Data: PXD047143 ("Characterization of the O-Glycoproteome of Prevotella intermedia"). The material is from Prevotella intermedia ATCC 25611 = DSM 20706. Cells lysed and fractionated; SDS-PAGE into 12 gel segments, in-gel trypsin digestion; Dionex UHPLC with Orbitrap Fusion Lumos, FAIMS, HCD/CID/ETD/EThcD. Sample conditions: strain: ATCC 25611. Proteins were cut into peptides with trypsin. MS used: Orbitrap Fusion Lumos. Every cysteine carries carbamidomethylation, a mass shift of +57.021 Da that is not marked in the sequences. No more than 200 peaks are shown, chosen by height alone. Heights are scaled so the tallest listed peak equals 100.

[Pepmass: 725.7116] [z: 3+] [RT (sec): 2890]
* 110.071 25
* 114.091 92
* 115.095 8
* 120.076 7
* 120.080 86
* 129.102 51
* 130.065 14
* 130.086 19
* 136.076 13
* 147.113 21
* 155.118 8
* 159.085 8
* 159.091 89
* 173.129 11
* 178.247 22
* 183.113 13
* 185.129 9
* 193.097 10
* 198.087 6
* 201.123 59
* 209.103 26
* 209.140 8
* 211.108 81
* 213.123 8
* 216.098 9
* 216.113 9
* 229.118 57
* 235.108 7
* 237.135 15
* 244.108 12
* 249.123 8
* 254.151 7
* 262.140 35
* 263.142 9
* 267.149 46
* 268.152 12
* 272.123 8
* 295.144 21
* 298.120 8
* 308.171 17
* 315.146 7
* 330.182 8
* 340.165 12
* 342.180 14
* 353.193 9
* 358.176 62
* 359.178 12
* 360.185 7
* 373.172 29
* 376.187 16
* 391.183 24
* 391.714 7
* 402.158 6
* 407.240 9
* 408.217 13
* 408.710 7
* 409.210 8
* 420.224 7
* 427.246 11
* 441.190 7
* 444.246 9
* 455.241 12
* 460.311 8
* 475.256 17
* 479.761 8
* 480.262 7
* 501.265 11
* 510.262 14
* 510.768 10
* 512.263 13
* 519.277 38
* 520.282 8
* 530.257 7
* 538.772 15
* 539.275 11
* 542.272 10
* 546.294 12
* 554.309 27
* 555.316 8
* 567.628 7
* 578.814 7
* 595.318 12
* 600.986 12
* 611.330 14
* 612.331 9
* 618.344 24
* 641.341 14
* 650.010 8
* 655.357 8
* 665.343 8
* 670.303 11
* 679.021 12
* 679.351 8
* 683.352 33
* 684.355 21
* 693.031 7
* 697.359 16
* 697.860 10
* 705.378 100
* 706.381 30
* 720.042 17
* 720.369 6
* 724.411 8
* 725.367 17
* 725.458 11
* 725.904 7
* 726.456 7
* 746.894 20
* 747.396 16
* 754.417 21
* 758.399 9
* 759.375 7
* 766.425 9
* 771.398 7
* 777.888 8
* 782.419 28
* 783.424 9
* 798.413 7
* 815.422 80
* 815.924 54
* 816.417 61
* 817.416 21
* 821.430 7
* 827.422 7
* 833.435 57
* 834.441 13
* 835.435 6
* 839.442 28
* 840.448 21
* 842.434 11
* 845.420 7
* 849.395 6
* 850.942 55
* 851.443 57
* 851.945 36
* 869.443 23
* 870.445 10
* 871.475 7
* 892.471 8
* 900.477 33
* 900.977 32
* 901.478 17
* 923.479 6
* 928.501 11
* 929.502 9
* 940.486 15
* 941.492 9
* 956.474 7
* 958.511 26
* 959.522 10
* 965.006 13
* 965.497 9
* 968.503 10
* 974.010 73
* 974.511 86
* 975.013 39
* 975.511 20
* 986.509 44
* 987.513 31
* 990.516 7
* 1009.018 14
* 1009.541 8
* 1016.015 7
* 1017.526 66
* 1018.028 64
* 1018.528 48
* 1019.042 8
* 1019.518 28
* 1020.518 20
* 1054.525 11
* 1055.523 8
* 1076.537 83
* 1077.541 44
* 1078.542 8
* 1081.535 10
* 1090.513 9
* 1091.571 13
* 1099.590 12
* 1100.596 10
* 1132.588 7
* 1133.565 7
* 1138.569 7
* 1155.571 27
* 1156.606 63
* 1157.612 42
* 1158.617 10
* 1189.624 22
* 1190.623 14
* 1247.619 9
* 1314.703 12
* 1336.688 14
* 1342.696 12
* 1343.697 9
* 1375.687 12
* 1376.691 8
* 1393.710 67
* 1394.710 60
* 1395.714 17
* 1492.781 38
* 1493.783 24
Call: (+42.01)-VSFVAHVGFLGWQSVKEDK [0.65]
Marked peaks:
147.113 → y1
262.140 → y2
391.183 → y3
519.277 → y4
618.344 → y5
705.378 → y6
353.193 → y6++
833.435 → y7
1019.518 → y8
510.262 → y8++
1076.537 → y9
538.772 → y9++
1189.624 → y10
595.318 → y10++
1336.688 → y11
1393.710 → y12
697.359 → y12++
1492.781 → y13
746.894 → y13++
815.422 → y14++
850.942 → y15++
900.477 → y16++
974.010 → y17++
1017.526 → y18++
229.118 → b2
376.187 → b3
475.256 → b4
546.294 → b5
683.352 → b6
342.180 → b6++
782.419 → b7
391.714 → b7++
839.442 → b8
420.224 → b8++
986.509 → b9
1099.590 → b10
1156.606 → b11
578.814 → b11++
1342.696 → b12
129.102 → y1-H2O
130.086 → y1-NH3
373.172 → y3-H2O
501.265 → y4-H2O
408.217 → y7-H2O++
408.710 → y7-NH3++
530.257 → y9-NH3++
842.434 → y15-NH3++
965.006 → y17-H2O++
1009.018 → y18-NH3++
211.108 → b2-H2O
358.176 → b3-H2O
665.343 → b6-H2O
821.430 → b8-H2O
968.503 → b9-H2O
114.091 → a1
201.123 → a2
655.357 → a6
958.511 → a9
1314.703 → a12
720.042 → precursor-NH3+++
198.087 → int. QS-H2O
209.103 → int. AH
209.140 → int. HV-CO
216.098 → int. QS
216.113 → int. GW-CO
235.108 → int. SF
237.135 → int. HV
244.108 → int. GW
308.171 → int. VAH
315.146 → int. WQ
407.240 → int. VAHV
444.246 → int. SVKE
455.241 → int. FVAH
110.071 → immonium H
120.080 → immonium F
159.091 → immonium W
115.095 → a1 isotope
263.142 → y2 isotope
359.178 → b3-H2O isotope
510.768 → y8++ isotope
520.282 → y4 isotope
539.275 → y9++ isotope
684.355 → b6 isotope
697.860 → y12++ isotope
706.381 → y6 isotope
720.369 → precursor-NH3+++ isotope
747.396 → y13++ isotope
783.424 → b7 isotope
815.924 → y14++ isotope
834.441 → y7 isotope
840.448 → b8 isotope
851.443 → y15++ isotope
851.945 → y15++ 2nd isotope
900.977 → y16++ isotope
901.478 → y16++ 2nd isotope
959.522 → a9 isotope
974.511 → y17++ isotope
975.013 → y17++ 2nd isotope
975.511 → y17++ 3rd isotope
987.513 → b9 isotope
1018.028 → y18++ isotope
1018.528 → y18++ 2nd isotope
1020.518 → y8 isotope
1077.541 → y9 isotope
1078.542 → y9 2nd isotope
1100.596 → b10 isotope
1157.612 → b11 isotope
1158.617 → b11 2nd isotope
1190.623 → y10 isotope
1343.697 → b12 isotope
1394.710 → y12 isotope
1395.714 → y12 2nd isotope
1493.783 → y13 isotope